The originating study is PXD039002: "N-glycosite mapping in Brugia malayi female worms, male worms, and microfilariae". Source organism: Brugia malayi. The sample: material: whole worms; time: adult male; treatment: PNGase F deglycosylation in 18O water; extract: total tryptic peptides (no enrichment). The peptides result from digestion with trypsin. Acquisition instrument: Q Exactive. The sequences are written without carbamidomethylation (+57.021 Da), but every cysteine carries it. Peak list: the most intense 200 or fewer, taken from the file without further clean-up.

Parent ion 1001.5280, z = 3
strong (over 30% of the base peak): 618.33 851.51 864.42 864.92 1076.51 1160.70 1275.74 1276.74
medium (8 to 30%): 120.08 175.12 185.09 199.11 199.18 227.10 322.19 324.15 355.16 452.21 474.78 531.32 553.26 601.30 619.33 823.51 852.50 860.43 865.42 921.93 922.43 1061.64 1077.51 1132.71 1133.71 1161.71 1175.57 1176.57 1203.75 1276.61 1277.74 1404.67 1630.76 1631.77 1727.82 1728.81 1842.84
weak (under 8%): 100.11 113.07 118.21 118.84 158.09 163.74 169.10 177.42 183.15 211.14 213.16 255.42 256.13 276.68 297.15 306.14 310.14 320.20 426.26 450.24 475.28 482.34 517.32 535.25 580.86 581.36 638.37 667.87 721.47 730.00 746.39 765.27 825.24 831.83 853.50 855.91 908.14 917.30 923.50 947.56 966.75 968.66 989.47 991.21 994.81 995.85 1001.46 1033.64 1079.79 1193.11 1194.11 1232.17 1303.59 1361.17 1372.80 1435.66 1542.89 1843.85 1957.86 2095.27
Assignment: LIVRPASNPLVDPPEQTVSENQPAQFR 99%
Chemical formula: C132H212N38O42
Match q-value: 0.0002
Residues whose order the peaks leave open: L1-R4, P5-N8, P14-E15, P23-A24
Peak annotations: b12 (1275.74), y15++ (864.42), b12 13C (1276.74), y15++ 13C (864.92), b8 (851.51), y9 (1076.51), y5 (618.33), b11 (1160.70), y15 (1727.82), y9 13C (1077.51), b8 13C (852.50), y15 13C (1728.81), y15++ 13C2 (865.42), y7 (860.43), y1 (175.12), y10 (1175.57), b12 13C2 (1277.74), internal PPE (324.15), a11 13C (1133.71), a8 (823.51), b11 13C (1161.71), internal PE (227.10), a11 (1132.71), b9++ (474.78), internal PEQ (355.16), y11 (1276.61), y5 13C (619.33), F immonium (120.08), y16++ 13C (922.43), y14 13C (1631.77), y10 13C (1176.57), internal PPEQT (553.26), y16 (1842.84), y16++ (921.93), internal PPEQ (452.21), y14 (1630.76), y2 (322.19), a2 (199.18), b10++ (531.32), y5-NH3 (601.30), y12 (1404.67), internal PE-CO (199.11), b10 (1061.64), y15-NH3++ (855.91), b22++ (1193.11), p-NH3+++ (995.85), b11++ 13C (581.36), b12++ (638.37), b9++ 13C (475.28), b4 (482.34), b8 13C2 (853.50), y8 (989.47), internal PPE-H2O (306.14), b8++ (426.26), b11++ (580.86), internal QPA (297.15), internal PL-CO (183.15), a10 (1033.64), y16 13C (1843.85), internal DPP (310.14), internal IV (213.16), y3 (450.24), y6 (746.39), b13 (1372.80), internal PL (211.14), internal PA (169.10), internal PAS (256.13), y1-NH3 (158.09)